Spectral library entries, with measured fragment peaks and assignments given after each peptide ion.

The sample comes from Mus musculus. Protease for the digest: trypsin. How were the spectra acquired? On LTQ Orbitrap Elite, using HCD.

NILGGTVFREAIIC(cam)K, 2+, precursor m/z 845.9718
- 200.140 [100] (a2)
- 307.145 [58] (y2)
- 228.135 [52] (b2)
- 129.102 [49] (y1-H2O)
- 178.281 [39]
- 1351.734 [34] (y12+i)
- 1350.730 [33] (y12)
- 1464.814 [24] (y13+i)
- 1463.812 [19] (y13)
- 420.231 [19] (y3)
- 1384.812 [17] (b13)
- 147.113 [17] (y1)
- 1271.710 [16] (b12)
- 732.911 [14] (y13^2+i)
- 1465.841 [14]
- 1272.729 [13]
- 341.220 [13] (b3)
- 1357.798 [12]
- 905.525 [12]
- 1158.644 [12] (b11)
- 1356.812 [12] (a13)
- 136.076 [11]
- 837.959 [11] (p-NH3^2+i)
- 732.413 [10] (y13^2)
- 1180.682 [9]
- 120.081 [9] (F immonium)
- 130.087 [9] (y1-NH3)
- 175.119 [9]
- 1044.594 [9]
- 199.181 [9]
- 837.458 [8] (p-NH3^2)
- 1139.586 [8]
- 1157.686 [7]
- 1243.740 [7]
- 274.123 [7] (int(IC(cam)))
- 290.118 [7] (y2-NH3)
- 1293.692 [7] (y11)
- 133.043 [7] (C(cam) immonium)
- 1025.527 [7]
- 178.300 [6]
Estimated confidence: confident, 99%

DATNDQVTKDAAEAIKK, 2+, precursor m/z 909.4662
- 129.102 [100] (y1-H2O)
- 275.208 [53] (y2)
- 178.286 [50]
- 1074.613 [42] (y10)
- 800.413 [20]
- 517.187 [19] (b5)
- 900.461 [19] (p-H2O^2)
- 730.445 [19] (y7)
- 1173.678 [17] (y11)
- 187.071 [16] (b2)
- 516.289 [16]
- 845.469 [15] (y8)
- 816.434 [15] (y15^2)
- 459.332 [15] (y4)
- 687.332 [14]
- 331.124 [13] (int(TND))
- 973.566 [13] (y9)
- 257.197 [12] (y2-H2O)
- 159.076 [12] (a2)
- 147.113 [12] (y1)
- 1088.484 [12] (b10)
- 288.119 [12] (b3)
- 744.317 [11] (b7)
- 1543.712 [11] (b15)
- 1430.627 [10] (b14)
- 645.243 [10] (b6)
- 851.945 [10] (y16^2)
- 458.190 [10]
- 388.292 [9] (y3)
- 628.224 [9] (b6-NH3)
- 270.109 [9] (b3-H2O)
- 765.917 [9] (y14^2)
- 343.161 [9] (int(DQV))
- 358.137 [8] (int(NDQ))
- 642.865 [8] (y12-NH3^2)
- 242.188 [8] (int(IK))
- 627.243 [8] (b6-H2O)
- 580.267 [8] (b11^2)
- 1230.562 [8] (b12)
- 659.407 [7] (y6)
Estimated confidence: confident, 99%